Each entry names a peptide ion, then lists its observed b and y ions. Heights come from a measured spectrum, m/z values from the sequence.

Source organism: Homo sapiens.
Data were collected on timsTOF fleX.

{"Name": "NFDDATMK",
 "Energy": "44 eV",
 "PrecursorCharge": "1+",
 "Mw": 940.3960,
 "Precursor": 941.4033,
 "peak_list": [[278.153, 65, "y2"], [379.201, 19, "y3"], [450.238, 100, "y4"], [492.173, 25, "b4"], [563.210, 44, "b5"], [565.265, 59, "y5"], [664.257, 82, "b6"], [680.292, 85, "y6"], [795.298, 63, "b7"], [827.360, 44, "y7"]]}

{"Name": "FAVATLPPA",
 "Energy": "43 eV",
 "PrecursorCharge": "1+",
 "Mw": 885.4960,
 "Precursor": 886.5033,
 "peak_list": [[284.160, 78, "y3"], [318.181, 64, "b3"], [389.218, 22, "b4"], [397.245, 43, "y4"], [490.266, 34, "b5"], [569.329, 100, "y6"], [603.350, 75, "b6"], [700.403, 30, "b7"]]}

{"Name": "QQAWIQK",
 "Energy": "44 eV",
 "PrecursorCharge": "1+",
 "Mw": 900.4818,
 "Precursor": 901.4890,
 "peak_list": [[328.162, 59, "b3"], [514.241, 92, "b4"], [574.335, 50, "y4"], [627.325, 100, "b5"], [645.372, 61, "y5"], [755.383, 64, "b6"]]}

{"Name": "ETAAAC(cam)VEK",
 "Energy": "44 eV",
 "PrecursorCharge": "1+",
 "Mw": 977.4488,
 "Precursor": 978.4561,
 "peak_list": [[373.172, 75, "b4"], [535.254, 100, "y4"], [604.240, 80, "b6"], [606.292, 70, "y5"], [703.308, 13, "b7"], [748.366, 97, "y7"], [832.351, 80, "b8"], [849.413, 14, "y8"]]}

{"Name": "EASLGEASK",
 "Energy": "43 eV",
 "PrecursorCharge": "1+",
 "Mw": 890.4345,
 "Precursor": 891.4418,
 "peak_list": [[491.246, 48, "y5"], [587.267, 82, "b6"], [604.330, 75, "y6"], [691.362, 100, "y7"], [762.399, 87, "y8"]]}

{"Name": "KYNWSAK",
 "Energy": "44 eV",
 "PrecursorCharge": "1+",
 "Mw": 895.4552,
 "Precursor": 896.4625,
 "peak_list": [[406.208, 74, "b3"], [491.261, 80, "y4"], [592.288, 58, "b4"], [605.304, 100, "y5"], [679.320, 58, "b5"], [750.357, 70, "b6"], [768.367, 91, "y6"]]}

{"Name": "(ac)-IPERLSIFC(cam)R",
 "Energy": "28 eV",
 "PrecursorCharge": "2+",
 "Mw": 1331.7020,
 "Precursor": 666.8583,
 "peak_list": [[335.150, 100, "y2"], [538.298, 45, "b4"], [651.382, 46, "b5"], [682.334, 41, "y5"], [1177.615, 44, "y9"]]}

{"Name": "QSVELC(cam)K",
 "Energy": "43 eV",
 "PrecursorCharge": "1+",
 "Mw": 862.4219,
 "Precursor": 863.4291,
 "peak_list": [[420.228, 75, "y3"], [444.209, 100, "b4"], [549.270, 54, "y4"], [557.293, 65, "b5"], [648.339, 71, "y5"], [717.324, 62, "b6"], [735.371, 46, "y6"]]}

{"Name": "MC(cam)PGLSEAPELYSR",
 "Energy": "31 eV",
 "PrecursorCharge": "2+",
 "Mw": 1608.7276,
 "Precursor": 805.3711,
 "peak_list": [[292.078, 96, "b2"], [446.153, 37, "b4"], [559.237, 100, "b5"], [764.394, 71, "y6"], [1051.505, 76, "y9"], [1318.664, 39, "y12"]]}

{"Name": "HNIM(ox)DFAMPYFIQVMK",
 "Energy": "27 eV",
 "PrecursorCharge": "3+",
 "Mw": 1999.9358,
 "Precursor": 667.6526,
 "peak_list": [[423.184, 100, "b7++"], [505.280, 11, "y4"], [513.278, 71, "y8++"], [578.798, 84, "y9++"], [618.364, 47, "y5"], [627.255, 58, "b5"], [765.433, 72, "y6"], [774.324, 75, "b6"], [845.361, 52, "b7"], [976.402, 50, "b8"], [1025.549, 74, "y8"]]}